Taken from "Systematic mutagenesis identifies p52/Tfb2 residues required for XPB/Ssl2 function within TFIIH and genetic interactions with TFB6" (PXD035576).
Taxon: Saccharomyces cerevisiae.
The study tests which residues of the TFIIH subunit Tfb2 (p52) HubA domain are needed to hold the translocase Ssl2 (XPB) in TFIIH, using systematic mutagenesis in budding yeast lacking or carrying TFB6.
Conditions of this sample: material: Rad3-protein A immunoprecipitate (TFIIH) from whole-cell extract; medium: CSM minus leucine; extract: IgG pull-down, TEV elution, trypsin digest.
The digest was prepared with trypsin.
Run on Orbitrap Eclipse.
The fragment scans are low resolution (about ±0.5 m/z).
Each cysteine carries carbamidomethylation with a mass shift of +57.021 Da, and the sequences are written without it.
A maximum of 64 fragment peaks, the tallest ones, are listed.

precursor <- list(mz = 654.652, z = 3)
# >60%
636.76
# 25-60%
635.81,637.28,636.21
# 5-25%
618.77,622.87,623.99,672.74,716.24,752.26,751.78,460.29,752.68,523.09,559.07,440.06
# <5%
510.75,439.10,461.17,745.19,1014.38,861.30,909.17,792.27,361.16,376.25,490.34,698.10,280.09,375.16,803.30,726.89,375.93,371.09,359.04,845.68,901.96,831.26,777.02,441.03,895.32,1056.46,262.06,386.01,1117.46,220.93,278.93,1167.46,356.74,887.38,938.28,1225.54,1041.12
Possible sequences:
  AGSEEEISPNSTSNVVVSR	very likely, 90%
Mods: none | Molecular formula: C79H132N24O34 | Calculated monoisotopic mass: 1960.9338 Da | Bonds covered: 7 of 18 | Protein match: Autophagy-related protein 19 (ATG19, P35193) | Observed mass: 1960.934 Da | Order taken from the database: A1-I7, P9-N10, T12-N14, V17-R19
Peak assignments: 361.16 = y3, 460.29 = y4, 280.09 = y5²⁺, 861.30 = y8, 716.24 = b7, 803.30 = b8, 1014.38 = b10, 752.26 = b15²⁺, 636.76 = b13-H2O²⁺, 792.27 = b16-H2O²⁺